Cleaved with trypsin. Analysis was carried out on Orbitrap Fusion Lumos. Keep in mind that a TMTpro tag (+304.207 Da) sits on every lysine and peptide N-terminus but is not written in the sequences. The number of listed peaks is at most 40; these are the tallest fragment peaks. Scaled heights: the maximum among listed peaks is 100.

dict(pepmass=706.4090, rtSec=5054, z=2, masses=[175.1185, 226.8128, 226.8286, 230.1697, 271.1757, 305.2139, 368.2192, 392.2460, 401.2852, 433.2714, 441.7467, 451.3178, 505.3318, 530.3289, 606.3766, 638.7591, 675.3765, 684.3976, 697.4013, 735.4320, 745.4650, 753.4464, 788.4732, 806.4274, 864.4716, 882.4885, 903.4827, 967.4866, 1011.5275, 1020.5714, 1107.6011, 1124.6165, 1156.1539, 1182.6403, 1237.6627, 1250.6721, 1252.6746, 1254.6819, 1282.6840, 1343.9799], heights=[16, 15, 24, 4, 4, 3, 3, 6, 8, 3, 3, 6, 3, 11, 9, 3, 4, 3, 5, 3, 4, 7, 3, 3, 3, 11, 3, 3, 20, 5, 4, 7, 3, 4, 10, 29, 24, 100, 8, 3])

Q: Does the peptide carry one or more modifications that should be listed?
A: No modifications to list.

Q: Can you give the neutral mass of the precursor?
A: From (m/z − 1.00728) × 2 we get 1410.803 Da.

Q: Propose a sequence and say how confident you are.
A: SLTFEELLR
Probability correct: 0.99

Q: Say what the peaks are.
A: 175.1185 (y1+), 401.2852 (y3+), 530.3289 (y4+), 1020.5714 (y8+), 392.2460 (b1+), 505.3318 (b2+), 606.3766 (b3+), 753.4464 (b4+), 882.4885 (b5+), 1011.5275 (b6+), 1124.6165 (b7+), 271.1757 (y2-NH3+), 735.4320 (b4-H2O+), 864.4716 (b5-H2O+), 697.4013 (prec-H2O++), 305.2139 (tag ion)

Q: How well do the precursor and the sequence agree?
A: The m/z calculates to 706.4094, so the error is -0.6 ppm.

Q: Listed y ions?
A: y1, y3, y4 and y8.

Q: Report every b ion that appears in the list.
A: b1, b2, b3, b4, b5, b6 and b7.